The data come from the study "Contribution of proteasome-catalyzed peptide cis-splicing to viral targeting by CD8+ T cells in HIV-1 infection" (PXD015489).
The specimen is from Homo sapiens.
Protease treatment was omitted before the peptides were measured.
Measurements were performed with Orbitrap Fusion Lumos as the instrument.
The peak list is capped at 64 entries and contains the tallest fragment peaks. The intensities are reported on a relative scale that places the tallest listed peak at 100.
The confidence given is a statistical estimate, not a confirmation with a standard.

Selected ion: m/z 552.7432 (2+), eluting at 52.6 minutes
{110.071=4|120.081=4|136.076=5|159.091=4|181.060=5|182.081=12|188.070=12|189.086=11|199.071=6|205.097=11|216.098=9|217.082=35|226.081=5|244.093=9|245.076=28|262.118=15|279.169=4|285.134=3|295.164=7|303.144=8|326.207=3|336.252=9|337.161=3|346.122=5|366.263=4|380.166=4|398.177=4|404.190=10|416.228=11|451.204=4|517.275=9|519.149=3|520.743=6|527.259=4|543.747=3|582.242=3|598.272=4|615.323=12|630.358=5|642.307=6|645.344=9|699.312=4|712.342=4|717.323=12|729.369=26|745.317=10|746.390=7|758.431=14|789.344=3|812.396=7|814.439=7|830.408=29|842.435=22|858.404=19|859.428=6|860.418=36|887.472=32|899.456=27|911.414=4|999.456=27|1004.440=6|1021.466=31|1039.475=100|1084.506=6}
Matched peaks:
* 279.169 = y2
* 416.228 = y3
* 615.323 = y5
* 729.369 = y6
* 245.076 = b2
* 527.259 = y4-17
* 712.342 = y6-17
* 217.082 = a2
* 337.161 = AQH internal
* 451.204 = NAQH internal
* 110.071 = imm H
* 120.081 = imm F
Possible peptides:
- DEMNAQHFL	very high, 99%
Explained intensity: 18%; Source protein: Protein FAM83H (FAM83H, Q6ZRV2)
Further peaks fit a co-eluting peptide: SEELRNLGW (2+), giving y1 205.097, y2 262.118, b3 346.122, y5 645.344, y6 758.431, b7 842.435, y7 887.472, b8 899.456